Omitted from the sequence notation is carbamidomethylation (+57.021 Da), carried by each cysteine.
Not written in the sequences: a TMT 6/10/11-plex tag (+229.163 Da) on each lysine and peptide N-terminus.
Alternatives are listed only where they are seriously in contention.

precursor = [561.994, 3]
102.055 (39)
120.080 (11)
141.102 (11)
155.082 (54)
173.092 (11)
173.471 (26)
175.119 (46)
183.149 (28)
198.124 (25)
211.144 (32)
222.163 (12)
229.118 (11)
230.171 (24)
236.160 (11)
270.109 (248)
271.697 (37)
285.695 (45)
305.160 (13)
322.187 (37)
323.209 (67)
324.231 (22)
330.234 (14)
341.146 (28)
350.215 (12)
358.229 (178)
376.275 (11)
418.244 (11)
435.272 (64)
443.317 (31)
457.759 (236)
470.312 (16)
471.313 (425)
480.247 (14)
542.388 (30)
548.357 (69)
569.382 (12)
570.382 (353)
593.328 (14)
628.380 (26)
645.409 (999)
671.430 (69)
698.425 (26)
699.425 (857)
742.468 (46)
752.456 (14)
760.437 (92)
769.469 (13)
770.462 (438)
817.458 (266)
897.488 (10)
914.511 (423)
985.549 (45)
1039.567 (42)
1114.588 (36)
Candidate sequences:
- QLVEAPGDPLLFR, 99%
Calculated mass: 1682.9558 Da
Bonds covered: 12 of 12
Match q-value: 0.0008
Protein: Chitinase (CHLRE_10g458350v5, A0A2K3DBP7)
Position in protein: 6521-6533
Taxon: Chlamydomonas reinhardtii
Neutral mass: 1682.960 Da
Peak identities:
- 102.055: Imm-E
- 120.080: Imm-F
- 155.082: int PG
- 175.119: y1
- 183.149: int PL-CO
- 211.144: int PL
- 229.118: int VE
- 230.171: tag ion
- 270.109: int PGD
- 305.160: y2-NH3
- 322.187: y2
- 323.209: y5++
- 324.231: int PLL
- 330.234: a1
- 341.146: int APGD
- 358.229: b1
- 418.244: y3-NH3
- 435.272: y3
- 443.317: a2
- 457.759: y8++
- 471.313: b2
- 480.247: int PGDPL
- 542.388: a3
- 548.357: y4
- 570.382: b3
- 593.328: int PGDPLL
- 628.380: y5-NH3
- 645.409: y5
- 671.430: a4
- 699.425: b4
- 742.468: a5
- 752.456: b5-H2O
- 760.437: y6
- 770.462: b5
- 817.458: y7
- 897.488: y8-NH3
- 914.511: y8
- 985.549: y9
- 1039.567: b8
- 1114.588: y10

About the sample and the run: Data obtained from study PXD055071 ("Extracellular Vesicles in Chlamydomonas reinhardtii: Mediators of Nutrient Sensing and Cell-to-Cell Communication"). This one is from Chlamydomonas reinhardtii. Experimental condition: material: extracellular vesicles from culture medium. Enzyme: trypsin. The instrument in this experiment was Orbitrap Fusion; ions were fragmented by HCD.